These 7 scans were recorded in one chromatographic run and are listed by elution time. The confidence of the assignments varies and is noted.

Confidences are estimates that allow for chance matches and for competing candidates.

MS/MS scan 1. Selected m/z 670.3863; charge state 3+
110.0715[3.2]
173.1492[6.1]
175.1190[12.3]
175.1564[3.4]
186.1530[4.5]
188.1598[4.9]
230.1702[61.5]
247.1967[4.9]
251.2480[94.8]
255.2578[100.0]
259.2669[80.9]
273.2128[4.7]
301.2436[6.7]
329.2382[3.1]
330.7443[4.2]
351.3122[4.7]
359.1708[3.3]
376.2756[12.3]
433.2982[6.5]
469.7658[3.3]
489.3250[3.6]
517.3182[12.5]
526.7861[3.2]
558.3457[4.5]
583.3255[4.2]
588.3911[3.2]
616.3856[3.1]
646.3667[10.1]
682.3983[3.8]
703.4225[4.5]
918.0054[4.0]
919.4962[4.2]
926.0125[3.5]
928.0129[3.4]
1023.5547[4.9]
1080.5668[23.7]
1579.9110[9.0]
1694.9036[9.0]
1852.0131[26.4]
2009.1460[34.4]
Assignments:
m/z 175.12: y1 +R
m/z 646.37: y5
m/z 517.32: b2 +(tmt)-K(lac)S
m/z 616.39: b3 +V
m/z 703.42: b4 +S
m/z 919.50: b6 +SE
m/z 682.40: b8^2 +SK(tmt)
m/z 918.01: b12^2
m/z 489.33: a2
m/z 588.39: a3
m/z 2009.15: precursor
m/z 230.17: intact tag
Rank 1: (tmt)-K(lac)SVSSESK(tmt)PFNLR (uncertain)

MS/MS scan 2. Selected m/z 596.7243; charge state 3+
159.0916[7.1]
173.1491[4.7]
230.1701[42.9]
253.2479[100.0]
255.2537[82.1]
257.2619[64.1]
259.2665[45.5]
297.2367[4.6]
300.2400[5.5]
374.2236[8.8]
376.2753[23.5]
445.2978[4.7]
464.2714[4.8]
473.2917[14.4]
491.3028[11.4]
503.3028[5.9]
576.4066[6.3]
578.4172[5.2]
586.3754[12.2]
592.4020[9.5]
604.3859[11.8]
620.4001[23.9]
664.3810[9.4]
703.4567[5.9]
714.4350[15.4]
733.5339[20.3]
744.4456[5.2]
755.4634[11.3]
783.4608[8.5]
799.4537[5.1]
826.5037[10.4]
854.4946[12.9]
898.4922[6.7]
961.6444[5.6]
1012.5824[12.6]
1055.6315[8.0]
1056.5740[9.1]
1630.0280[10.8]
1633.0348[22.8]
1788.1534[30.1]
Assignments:
m/z 376.28: y1 +K(tmt)
m/z 491.30: y2 +D
m/z 604.39: y3 +L
m/z 961.64: y4 +K(tmt)
m/z 473.29: y2-H2O
m/z 586.38: y3-H2O
m/z 230.17: intact tag
Rank 1: (tmt)-LEIQIK(tmt)LDK(tmt) at M+1 (uncertain); alternatively (tmt)-LEIQ(deam)IK(tmt)LDK(tmt) (outside chance)

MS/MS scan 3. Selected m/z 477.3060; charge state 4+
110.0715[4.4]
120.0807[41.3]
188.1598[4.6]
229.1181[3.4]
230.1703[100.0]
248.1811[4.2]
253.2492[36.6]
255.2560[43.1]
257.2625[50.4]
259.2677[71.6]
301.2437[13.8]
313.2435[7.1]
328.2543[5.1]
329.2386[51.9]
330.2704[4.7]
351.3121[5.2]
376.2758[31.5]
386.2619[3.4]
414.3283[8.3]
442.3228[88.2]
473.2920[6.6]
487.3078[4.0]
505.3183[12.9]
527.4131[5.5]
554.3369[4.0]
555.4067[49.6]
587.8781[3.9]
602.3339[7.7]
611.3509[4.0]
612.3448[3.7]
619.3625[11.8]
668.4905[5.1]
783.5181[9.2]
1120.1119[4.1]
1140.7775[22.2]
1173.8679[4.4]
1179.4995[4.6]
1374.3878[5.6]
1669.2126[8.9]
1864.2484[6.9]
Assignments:
m/z 376.28: y1 +K(tmt)
m/z 505.32: y2 +E
m/z 619.36: y3 +N
m/z 329.24: b1 +(tmt)-V
m/z 442.32: b2 +L
m/z 555.41: b3 +I
m/z 668.49: b4 +L
m/z 783.52: b5 +N(deam)
m/z 1140.78: b6 +K(tmt)
m/z 487.31: y2-H2O
m/z 602.33: y3-NH3
m/z 611.35: y6-NH3^2
m/z 301.24: a1
m/z 414.33: a2
m/z 527.41: a3
m/z 229.12: LN(deam) internal
m/z 473.29: N(deam)K(tmt) internal
m/z 120.08: imm(F)
m/z 230.17: intact tag
Rank 1: (tmt)-VLILN(deam)K(tmt)FNEK(tmt) (probable)
Elemental formula: C81[13C]12H155N16[15N]3O22
Backbone bonds with an ion: 9 of 9
Protein: p54 protein (p54, O49927)
Residues: 109-118

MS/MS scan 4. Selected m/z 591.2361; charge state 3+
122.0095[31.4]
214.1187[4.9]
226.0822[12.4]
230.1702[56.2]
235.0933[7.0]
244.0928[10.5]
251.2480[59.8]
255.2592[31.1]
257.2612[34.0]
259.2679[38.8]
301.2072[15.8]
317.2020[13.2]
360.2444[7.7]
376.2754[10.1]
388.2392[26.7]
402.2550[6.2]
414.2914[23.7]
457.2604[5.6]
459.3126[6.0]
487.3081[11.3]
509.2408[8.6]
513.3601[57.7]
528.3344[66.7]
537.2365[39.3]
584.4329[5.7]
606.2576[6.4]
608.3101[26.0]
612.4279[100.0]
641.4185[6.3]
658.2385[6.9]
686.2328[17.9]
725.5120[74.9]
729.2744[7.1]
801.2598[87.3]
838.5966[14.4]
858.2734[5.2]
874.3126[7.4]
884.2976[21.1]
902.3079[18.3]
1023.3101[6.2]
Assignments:
m/z 376.28: y1 +K[+229.1629]
m/z 459.31: y2 +T[-18.0106]
m/z 608.31: y3 +C[+45.9877]
m/z 317.20: b1 +[+229.1629]-S
m/z 388.24: b2 +A
m/z 537.24: b3 +C[+45.9877]
m/z 686.23: b4 +C[+45.9877]
m/z 801.26: b5 +D
m/z 902.31: b6 +T
m/z 884.30: b6-H2O
m/z 360.24: a2
m/z 509.24: a3
m/z 658.24: a4
m/z 874.31: a6
m/z 230.17: intact tag
Rank 1: [+229.1629]-SAC[+45.9877]C[+45.9877]DTC[+45.9877]LC[+45.9877]T[-18.0106]K[+229.1629] (uncertain)

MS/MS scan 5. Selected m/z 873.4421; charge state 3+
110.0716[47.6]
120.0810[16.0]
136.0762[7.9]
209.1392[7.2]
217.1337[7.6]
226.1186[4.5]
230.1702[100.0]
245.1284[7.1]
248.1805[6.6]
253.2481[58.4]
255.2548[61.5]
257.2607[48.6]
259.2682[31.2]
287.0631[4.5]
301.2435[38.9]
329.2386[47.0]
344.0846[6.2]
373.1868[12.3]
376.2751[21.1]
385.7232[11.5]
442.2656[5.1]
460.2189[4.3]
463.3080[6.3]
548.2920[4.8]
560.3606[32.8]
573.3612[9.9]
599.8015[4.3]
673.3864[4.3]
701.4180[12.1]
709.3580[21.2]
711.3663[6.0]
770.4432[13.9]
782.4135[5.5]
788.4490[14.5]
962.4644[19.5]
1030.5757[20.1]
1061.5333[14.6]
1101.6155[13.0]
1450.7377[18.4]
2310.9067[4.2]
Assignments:
m/z 376.28: y1 +K[+229.1629]
m/z 463.31: y2 +S
m/z 560.36: y3 +P
m/z 709.36: y4 +C[+45.9877]
m/z 962.46: y7 +D[-18.0106]GV
m/z 1061.53: y8 +V
m/z 599.80: y9^2 +H
m/z 329.24: b1 +[+229.1629]-V
m/z 573.36: b3 +PF
m/z 701.42: b4 +Q
m/z 788.45: b5 +S
m/z 1030.58: b7 +LE
m/z 1101.62: b8 +A
m/z 770.44: b5-H2O
m/z 301.24: a1
m/z 217.13: PF-CO internal
m/z 245.13: PF internal
m/z 287.06: C[+45.9877]H internal
m/z 344.08: GC[+45.9877]H internal
m/z 373.19: PFQ internal
m/z 460.22: PFQS internal
m/z 110.07: imm(H)
m/z 120.08: imm(F)
m/z 230.17: intact tag
Rank 1: [+229.1629]-VPFQSLEALGC[+45.9877]HVD[-18.0106]GVC[+45.9877]PSK[+229.1629] (uncertain)

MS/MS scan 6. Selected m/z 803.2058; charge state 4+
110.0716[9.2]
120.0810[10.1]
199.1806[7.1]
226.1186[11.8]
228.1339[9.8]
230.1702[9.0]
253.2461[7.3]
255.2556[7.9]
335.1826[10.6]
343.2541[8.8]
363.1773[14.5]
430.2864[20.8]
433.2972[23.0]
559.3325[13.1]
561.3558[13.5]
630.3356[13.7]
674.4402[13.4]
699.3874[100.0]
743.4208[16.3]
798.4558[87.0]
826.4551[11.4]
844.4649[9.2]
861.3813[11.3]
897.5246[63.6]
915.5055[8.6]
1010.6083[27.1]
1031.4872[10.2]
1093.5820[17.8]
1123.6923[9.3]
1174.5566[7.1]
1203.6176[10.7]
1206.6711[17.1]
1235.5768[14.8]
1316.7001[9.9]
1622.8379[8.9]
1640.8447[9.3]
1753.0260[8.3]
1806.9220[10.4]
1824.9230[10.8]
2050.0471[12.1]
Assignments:
m/z 433.30: y2 +GK(tmt)
m/z 561.36: y3 +Q
m/z 674.44: y4 +I
m/z 559.33: b3 +(tmt)-TID
m/z 1093.58: b8
m/z 1206.67: b9 +L
m/z 1640.84: b13
m/z 1824.92: b15 +PS
m/z 2050.05: b17 +PQ
m/z 1622.84: b13-H2O
m/z 1806.92: b15-H2O
m/z 1203.62: b20-NH3^2
m/z 1316.70: b22-NH3^2
m/z 110.07: imm(H)
m/z 120.08: imm(F)
m/z 230.17: intact tag
Rank 1: (tmt)-TIDPNGLH(ox)LPSYSPSPQLIFIIQGK(tmt) (outside chance); alternatively (tmt)-TIDP(ox)NGLHLPSYSPSPQLIFIIQGK(tmt) (outside chance)

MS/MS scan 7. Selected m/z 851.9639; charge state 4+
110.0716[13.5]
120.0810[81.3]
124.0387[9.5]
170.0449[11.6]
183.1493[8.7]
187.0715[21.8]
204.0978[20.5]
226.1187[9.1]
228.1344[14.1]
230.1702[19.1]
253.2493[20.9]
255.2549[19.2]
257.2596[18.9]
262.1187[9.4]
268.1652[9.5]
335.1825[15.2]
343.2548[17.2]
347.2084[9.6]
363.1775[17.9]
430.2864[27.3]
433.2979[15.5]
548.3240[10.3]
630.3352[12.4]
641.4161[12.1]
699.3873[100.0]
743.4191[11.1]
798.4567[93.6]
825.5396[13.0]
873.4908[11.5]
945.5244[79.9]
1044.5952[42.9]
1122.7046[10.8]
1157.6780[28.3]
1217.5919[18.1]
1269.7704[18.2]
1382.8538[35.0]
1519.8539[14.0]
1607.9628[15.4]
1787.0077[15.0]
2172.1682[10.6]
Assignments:
m/z 204.10: y2 +NA
m/z 343.25: b1 +(tmt)-L
m/z 430.29: b2 +S
m/z 699.39: b5 +PGD
m/z 798.46: b6 +V
m/z 945.52: b7 +F
m/z 1044.60: b8 +V
m/z 1157.68: b9 +I
m/z 1519.85: b13
m/z 1787.01: b16 +PVA
m/z 187.07: y2-NH3
m/z 226.12: PAG internal
m/z 228.13: IN internal
m/z 262.12: GFG internal
m/z 268.17: PVA internal
m/z 363.18: PAGH internal
m/z 110.07: imm(H)
m/z 120.08: imm(F)
m/z 230.17: intact tag
Rank 1: (tmt)-LSPGDVFVIPAGHPVAINASSDLNLIGFGINA (probable)
Elemental formula: C153[13C]4H247N38[15N]O45
Backbone bonds with an ion: 10 of 31
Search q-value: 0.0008

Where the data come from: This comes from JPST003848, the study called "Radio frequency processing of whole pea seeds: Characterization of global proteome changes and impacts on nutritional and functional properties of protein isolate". Taxonomy: Lathyrus oleraceus subsp. oleraceus. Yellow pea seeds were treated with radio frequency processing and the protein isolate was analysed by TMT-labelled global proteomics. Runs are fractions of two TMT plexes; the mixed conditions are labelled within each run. The sample: material: seed protein isolate. Protease: trypsin. Spectrometer: Q Exactive.